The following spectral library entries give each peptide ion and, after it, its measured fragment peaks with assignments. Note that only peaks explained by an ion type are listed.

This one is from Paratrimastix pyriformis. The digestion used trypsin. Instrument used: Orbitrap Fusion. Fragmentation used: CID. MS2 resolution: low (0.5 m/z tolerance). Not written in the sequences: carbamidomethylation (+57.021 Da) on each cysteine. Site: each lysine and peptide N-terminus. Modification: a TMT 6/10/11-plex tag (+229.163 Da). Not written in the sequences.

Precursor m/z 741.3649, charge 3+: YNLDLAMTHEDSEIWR
1072.5=375 = y8 isotope
1071.5=646 = y8
935.4=537 = y7 isotope
934.3=1000 = y7
920.7=392 = b6 isotope
919.6=905 = b6
806.3=341 = y6 isotope
805.4=622 = y6
709.8=529 = b10++
536.2=667 = y8++
Match confidence: firm, 99%

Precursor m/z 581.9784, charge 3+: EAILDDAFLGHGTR
1274.8=49 = b10
1217.8=30 = b9
1088.6=33 = y10
957.6=532 = b7
887.6=38 = b6 isotope
886.5=338 = b6
788.4=31 = y7 isotope
787.4=267 = y7
771.4=206 = b5
706.4=109 = b11++
657.3=33 = b4 isotope
656.4=206 = b4
641.3=52 = y6 isotope
640.3=521 = y6
575.9=307 = prec-H2O+++
552.8=84 = b8++
544.8=65 = y10++
543.3=404 = b3
528.4=90 = y5 isotope
527.3=1000 = y5
487.3=232 = y9++
479.3=191 = b7++
470.2=247 = y4
443.8=89 = b6++
429.7=254 = y8++
394.3=206 = y7++
333.2=169 = y3
320.8=142 = y6++
276.2=26 = y2
264.2=53 = y5++
235.7=104 = y4++
175.1=23 = y1
Match confidence: firm, 99%

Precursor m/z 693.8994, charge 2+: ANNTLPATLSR
1212.8=78 = b10
1194.8=29 = b10-H2O
1125.7=65 = b9
1086.7=161 = y10
1012.7=64 = b8
972.8=109 = y9
858.5=83 = y8
757.3=103 = y7
744.3=47 = b5 isotope
743.4=519 = b5
726.2=19 = b5-H2O isotope
725.4=67 = b5-H2O
685.1=1000 = prec-H2O++
645.4=56 = y6 isotope
644.3=312 = y6
631.5=31 = b4 isotope
630.3=197 = b4
627.3=93 = y6-NH3
547.4=30 = y5
529.4=137 = b3
476.3=32 = y4
459.3=26 = y4-NH3
415.2=70 = b2
301.3=89 = b1
273.3=42 = a1
Match confidence: firm, 99%